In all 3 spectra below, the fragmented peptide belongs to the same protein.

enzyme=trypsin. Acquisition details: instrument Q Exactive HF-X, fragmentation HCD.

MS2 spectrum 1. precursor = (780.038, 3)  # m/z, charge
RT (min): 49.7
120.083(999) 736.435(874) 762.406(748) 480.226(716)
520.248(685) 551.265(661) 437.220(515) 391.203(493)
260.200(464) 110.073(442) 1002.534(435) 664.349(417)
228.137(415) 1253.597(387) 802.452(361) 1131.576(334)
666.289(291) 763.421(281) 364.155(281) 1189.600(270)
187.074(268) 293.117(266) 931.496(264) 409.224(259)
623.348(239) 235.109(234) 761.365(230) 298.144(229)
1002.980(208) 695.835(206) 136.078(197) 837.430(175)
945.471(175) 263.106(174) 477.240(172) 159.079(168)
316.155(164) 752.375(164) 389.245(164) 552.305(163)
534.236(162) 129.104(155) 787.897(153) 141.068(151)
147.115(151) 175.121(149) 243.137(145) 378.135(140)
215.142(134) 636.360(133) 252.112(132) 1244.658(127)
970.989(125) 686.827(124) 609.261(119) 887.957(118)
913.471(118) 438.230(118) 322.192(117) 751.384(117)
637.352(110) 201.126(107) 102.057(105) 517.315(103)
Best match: ADFDDTVAIHPTGAEEFVTM[Oxidation]R (prob. 99%)
What each peak is:
120.083(999)[immonium F] 736.435(874)[?] 762.406(748)[?] 480.226(716)[?]
520.248(685)[?] 551.265(661)[?] 437.220(515)[?] 391.203(493)[?]
260.200(464)[?] 110.073(442)[immonium H] 1002.534(435)[?] 664.349(417)[?]
228.137(415)[?] 1253.597(387)[y11] 802.452(361)[?] 1131.576(334)[?]
666.289(291)[?] 763.421(281)[?] 364.155(281)[?] 1189.600(270)[y11-CH4SO]
187.074(268)[b2] 293.117(266)[?] 931.496(264)[?] 409.224(259)[?]
623.348(239)[?] 235.109(234)[?] 761.365(230)[?] 298.144(229)[internal DTV-H2O]
1002.980(208)[y18++] 695.835(206)[y12++] 136.078(197)[?] 837.430(175)[y15++]
945.471(175)[y17++] 263.106(174)[?] 477.240(172)[internal EFVT] 159.079(168)[a2]
316.155(164)[internal DTV] 752.375(164)[y13++] 389.245(164)[?] 552.305(163)[?]
534.236(162)[?] 129.104(155)[?] 787.897(153)[y14++] 141.068(151)[?]
147.115(151)[?] 175.121(149)[y1] 243.137(145)[?] 378.135(140)[internal DFD]
215.142(134)[?] 636.360(133)[?] 252.112(132)[?] 1244.658(127)[?]
970.989(125)[y18-CH4SO++] 686.827(124)[y12-H2O++] 609.261(119)[?] 887.957(118)[y16++]
913.471(118)[y17-CH4SO++] 438.230(118)[?] 322.192(117)[internal AIH] 751.384(117)[?]
637.352(110)[?] 201.126(107)[?] 102.057(105)[immonium E] 517.315(103)[?]

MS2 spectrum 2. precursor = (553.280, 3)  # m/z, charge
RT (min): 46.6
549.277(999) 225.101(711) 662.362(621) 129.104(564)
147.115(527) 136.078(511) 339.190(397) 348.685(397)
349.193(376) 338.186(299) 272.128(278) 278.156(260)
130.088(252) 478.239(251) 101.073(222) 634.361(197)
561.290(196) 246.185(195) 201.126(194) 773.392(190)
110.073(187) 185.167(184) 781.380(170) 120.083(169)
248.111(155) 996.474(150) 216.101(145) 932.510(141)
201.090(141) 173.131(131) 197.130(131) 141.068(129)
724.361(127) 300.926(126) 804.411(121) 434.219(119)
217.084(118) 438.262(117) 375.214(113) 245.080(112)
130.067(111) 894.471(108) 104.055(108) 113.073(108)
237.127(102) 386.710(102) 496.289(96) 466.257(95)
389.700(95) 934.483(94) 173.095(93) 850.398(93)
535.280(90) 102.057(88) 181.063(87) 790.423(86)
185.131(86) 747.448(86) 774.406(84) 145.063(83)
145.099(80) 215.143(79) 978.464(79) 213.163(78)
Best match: KVM[Oxidation]WYGSQIAEAMK (prob. 99%)
What each peak is:
549.277(999)[y5] 225.101(711)[?] 662.362(621)[y6] 129.104(564)[y1-H2O]
147.115(527)[y1] 136.078(511)[immonium Y] 339.190(397)[?] 348.685(397)[?]
349.193(376)[y3] 338.186(299)[?] 272.128(278)[internal AEA] 278.156(260)[y2]
130.088(252)[y1-NH3] 478.239(251)[y4] 101.073(222)[immonium Q] 634.361(197)[?]
561.290(196)[b4] 246.185(195)[?] 201.126(194)[?] 773.392(190)[y7-NH3]
110.073(187)[?] 185.167(184)[?] 781.380(170)[b6] 120.083(169)[?]
248.111(155)[?] 996.474(150)[b8] 216.101(145)[internal SQ] 932.510(141)[?]
201.090(141)[internal AE] 173.131(131)[?] 197.130(131)[?] 141.068(129)[?]
724.361(127)[b5] 300.926(126)[?] 804.411(121)[b7-CH4SO] 434.219(119)[?]
217.084(118)[?] 438.262(117)[?] 375.214(113)[b3] 245.080(112)[?]
130.067(111)[?] 894.471(108)[?] 104.055(108)[immonium M] 113.073(108)[?]
237.127(102)[?] 386.710(102)[y7-H2O++] 496.289(96)[?] 466.257(95)[?]
389.700(95)[?] 934.483(94)[y9] 173.095(93)[internal AE-CO] 850.398(93)[b7-H2O]
535.280(90)[?] 102.057(88)[immonium E] 181.063(87)[?] 790.423(86)[y7]
185.131(86)[internal IA] 747.448(86)[?] 774.406(84)[?] 145.063(83)[internal GS]
145.099(80)[?] 215.143(79)[?] 978.464(79)[b8-H2O] 213.163(78)[?]

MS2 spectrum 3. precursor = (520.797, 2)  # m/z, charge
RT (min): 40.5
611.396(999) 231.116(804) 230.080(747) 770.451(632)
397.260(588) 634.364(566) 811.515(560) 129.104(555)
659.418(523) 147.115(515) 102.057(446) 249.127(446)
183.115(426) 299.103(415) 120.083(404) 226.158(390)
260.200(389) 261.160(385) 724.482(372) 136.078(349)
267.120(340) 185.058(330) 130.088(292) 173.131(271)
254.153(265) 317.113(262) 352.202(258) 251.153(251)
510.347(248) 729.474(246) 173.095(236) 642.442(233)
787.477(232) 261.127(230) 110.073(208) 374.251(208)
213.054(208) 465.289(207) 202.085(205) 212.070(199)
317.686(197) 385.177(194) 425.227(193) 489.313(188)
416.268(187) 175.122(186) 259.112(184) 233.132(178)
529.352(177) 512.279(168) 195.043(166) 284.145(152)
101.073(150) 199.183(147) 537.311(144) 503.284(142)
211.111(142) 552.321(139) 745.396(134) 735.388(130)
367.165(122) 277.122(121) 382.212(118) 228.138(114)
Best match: DNSLTLHLK (prob. 99%)
What each peak is:
611.396(999)[y5] 231.116(804)[?] 230.080(747)[b2] 770.451(632)[?]
397.260(588)[y3] 634.364(566)[?] 811.515(560)[y7] 129.104(555)[y1-H2O]
659.418(523)[?] 147.115(515)[y1] 102.057(446)[?] 249.127(446)[?]
183.115(426)[?] 299.103(415)[b3-H2O] 120.083(404)[?] 226.158(390)[?]
260.200(389)[y2] 261.160(385)[?] 724.482(372)[y6] 136.078(349)[?]
267.120(340)[?] 185.058(330)[?] 130.088(292)[y1-NH3] 173.131(271)[?]
254.153(265)[?] 317.113(262)[b3] 352.202(258)[internal TLH] 251.153(251)[?]
510.347(248)[y4] 729.474(246)[?] 173.095(236)[?] 642.442(233)[?]
787.477(232)[?] 261.127(230)[?] 110.073(208)[immonium H] 374.251(208)[?]
213.054(208)[b2-NH3] 465.289(207)[internal LTLH] 202.085(205)[a2] 212.070(199)[b2-H2O]
317.686(197)[?] 385.177(194)[?] 425.227(193)[?] 489.313(188)[?]
416.268(187)[?] 175.122(186)[?] 259.112(184)[?] 233.132(178)[?]
529.352(177)[?] 512.279(168)[precursor-NH3++] 195.043(166)[?] 284.145(152)[?]
101.073(150)[?] 199.183(147)[?] 537.311(144)[?] 503.284(142)[?]
211.111(142)[?] 552.321(139)[?] 745.396(134)[?] 735.388(130)[?]
367.165(122)[?] 277.122(121)[?] 382.212(118)[?] 228.138(114)[?]

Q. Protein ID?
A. Glutathione reductase (gorA, A0AAW9JQB9, Carnobacterium maltaromaticum).

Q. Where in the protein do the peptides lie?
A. KVMWYGSQIAEAMK (51-64), DNSLTLHLK (239-247), ADFDDTVAIHPTGAEEFVTMR (430-450).

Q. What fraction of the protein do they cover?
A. Of 450 residues, they cover 44 (10%).